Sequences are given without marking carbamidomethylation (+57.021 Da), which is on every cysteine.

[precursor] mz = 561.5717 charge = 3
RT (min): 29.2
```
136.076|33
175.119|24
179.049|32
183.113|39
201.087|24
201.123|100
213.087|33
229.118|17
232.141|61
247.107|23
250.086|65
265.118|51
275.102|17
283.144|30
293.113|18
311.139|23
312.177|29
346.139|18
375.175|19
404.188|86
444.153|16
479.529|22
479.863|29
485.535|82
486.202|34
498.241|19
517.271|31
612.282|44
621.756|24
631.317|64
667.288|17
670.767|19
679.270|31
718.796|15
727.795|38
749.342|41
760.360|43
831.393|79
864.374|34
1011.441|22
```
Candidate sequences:
1. EVPDACFN[+0.9840]HNGEHR 0.99
Modifications: deamidation on N8
Formula: C69H99N23O25S
Taxon: Homo sapiens
Measured neutral mass: 1681.693 Da
Order not fixed by the main ion series: E1-V2, D4-C6, G11-E12
Assigned peaks:
201.12: a_2
485.54: y_12³⁺
612.28: y_5
749.34: y_6
727.80: y_12²⁺
864.37: y_7
679.27: y_11²⁺
312.18: y_2
175.12: y_1
1011.44: y_8
375.18: y_6²⁺
498.24: y_4
229.12: b_2
444.15: internal PDAC
718.80: y_12-H2O²⁺

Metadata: Source organism: Homo sapiens. Sample conditions: material: peripheral blood mononuclear cell nuclear extract; treatment: none (nuclear proteome); extract: nuclear extract, FASP digest; method: label-free, SAX fractionation; fraction: SAX pH 6. Digested with trypsin. Frag. method: HCD.